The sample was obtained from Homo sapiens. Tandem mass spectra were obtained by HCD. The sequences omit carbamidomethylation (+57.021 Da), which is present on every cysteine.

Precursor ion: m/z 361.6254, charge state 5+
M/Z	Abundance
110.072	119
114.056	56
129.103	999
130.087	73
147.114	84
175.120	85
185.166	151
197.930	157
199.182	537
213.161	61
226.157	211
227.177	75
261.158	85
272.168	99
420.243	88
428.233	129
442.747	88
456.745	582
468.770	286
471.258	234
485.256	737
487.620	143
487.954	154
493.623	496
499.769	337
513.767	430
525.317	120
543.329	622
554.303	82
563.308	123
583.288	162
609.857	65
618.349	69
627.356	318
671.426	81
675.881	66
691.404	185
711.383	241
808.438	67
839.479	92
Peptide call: VLLPKKTESHKPGKNK
Conf.: confident, 99%
Other contenders: none
Elemental formula: C81H142N24O22; Theoretical neutral mass: 1803.0731 Da; Error: +9.7 ppm; From protein: Histone H2A type 2-B (H2AC21, Q8IUE6); Organism: Homo sapiens; Residues the ladder does not order: V1-L2, T7-H10, P12-K14
Peak identities:
ion	m/z
imm(H)	110.07
y1-H2O+	129.10
y1-NH3+	130.09
y1+	147.11
a2+	185.17
b2+	213.16
y2+	261.16
y5++	272.17
y13+++	493.62
y5+	543.33
y10-H2O++	554.30
y10++	563.31
y11-H2O++	618.35
y11++	627.36
y6+	671.43
y12++	691.40